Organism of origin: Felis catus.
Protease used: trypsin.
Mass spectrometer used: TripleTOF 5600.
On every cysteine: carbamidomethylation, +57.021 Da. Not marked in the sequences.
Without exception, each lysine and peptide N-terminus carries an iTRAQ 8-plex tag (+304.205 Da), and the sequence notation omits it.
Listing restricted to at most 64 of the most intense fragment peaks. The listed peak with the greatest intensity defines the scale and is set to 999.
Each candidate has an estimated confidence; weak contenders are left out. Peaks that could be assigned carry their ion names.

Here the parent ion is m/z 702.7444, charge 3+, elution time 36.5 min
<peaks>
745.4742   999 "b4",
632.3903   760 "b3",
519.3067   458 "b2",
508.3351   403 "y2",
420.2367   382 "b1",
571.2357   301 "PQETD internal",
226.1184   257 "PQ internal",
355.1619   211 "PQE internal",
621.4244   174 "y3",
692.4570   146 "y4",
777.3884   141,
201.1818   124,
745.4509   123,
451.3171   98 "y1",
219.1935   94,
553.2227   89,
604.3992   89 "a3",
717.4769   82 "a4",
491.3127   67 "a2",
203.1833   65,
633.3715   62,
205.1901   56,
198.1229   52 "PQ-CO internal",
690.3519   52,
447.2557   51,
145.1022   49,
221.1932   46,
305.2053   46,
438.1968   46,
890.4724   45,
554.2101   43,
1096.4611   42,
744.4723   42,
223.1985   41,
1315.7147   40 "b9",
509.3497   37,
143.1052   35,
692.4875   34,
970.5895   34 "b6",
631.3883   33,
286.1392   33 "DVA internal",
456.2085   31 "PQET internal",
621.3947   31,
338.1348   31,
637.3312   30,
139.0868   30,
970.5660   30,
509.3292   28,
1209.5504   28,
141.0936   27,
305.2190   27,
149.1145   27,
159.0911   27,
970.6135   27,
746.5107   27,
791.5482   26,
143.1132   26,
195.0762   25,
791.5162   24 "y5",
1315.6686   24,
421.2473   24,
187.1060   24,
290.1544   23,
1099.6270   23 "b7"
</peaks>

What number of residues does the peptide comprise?
Residues: 14.

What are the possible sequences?
DVLLPQETDVALGK
Confidence: secure, 99%

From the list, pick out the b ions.
b1, b2, b3, b4, b6, b7 and b9.

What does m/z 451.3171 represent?
The ion at m/z 451.3171 is y1, corresponding to the last residue (K), charge 1+.

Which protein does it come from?
Microtubule-associated protein (MAP4, A0ABI8AQJ9), residues 482 to 495.

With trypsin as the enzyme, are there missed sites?
None.